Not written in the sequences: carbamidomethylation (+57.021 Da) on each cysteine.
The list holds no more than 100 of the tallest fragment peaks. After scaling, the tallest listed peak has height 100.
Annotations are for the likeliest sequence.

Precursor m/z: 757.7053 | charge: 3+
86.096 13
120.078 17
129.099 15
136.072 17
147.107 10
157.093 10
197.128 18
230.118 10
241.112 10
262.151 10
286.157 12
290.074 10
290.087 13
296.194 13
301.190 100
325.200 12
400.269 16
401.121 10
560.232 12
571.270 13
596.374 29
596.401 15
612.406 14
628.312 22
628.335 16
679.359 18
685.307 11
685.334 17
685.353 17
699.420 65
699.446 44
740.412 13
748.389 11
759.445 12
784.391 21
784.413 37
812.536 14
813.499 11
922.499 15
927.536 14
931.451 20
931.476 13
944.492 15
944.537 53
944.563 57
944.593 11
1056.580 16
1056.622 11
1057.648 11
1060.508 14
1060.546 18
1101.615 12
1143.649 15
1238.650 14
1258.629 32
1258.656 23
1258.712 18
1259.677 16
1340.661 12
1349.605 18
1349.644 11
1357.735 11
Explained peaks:
301.190 y3 +PGK
596.374 y6 +PVV
759.445 y7 +Y
922.499 y8 +Y
628.312 b6
685.334 b7 +G
784.391 b8 +V
931.451 b9 +F
1060.508 b10 +E
1349.605 b12 +CE
120.078 b2-NH3++
Best match: VREAGDGVFECEYYPVVPGK
Probability: 0.90
PTMs: only the fixed ones
Formula: C102H151N25O32S
Precursor mass error: +11.6 ppm
Intensity explained: 24%
Cleavages seen: 9 of 19
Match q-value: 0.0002
Protein: Filamin-C (FLNC, Q14315)
Position in protein: 525-544
Neutral mass: 2270.094 Da

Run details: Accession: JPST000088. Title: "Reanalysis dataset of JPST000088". The sample was taken from Homo sapiens. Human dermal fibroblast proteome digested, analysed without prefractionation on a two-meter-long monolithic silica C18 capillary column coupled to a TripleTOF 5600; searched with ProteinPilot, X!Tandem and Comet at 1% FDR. The protease here was trypsin. MS/MS acquired on TripleTOF 5600.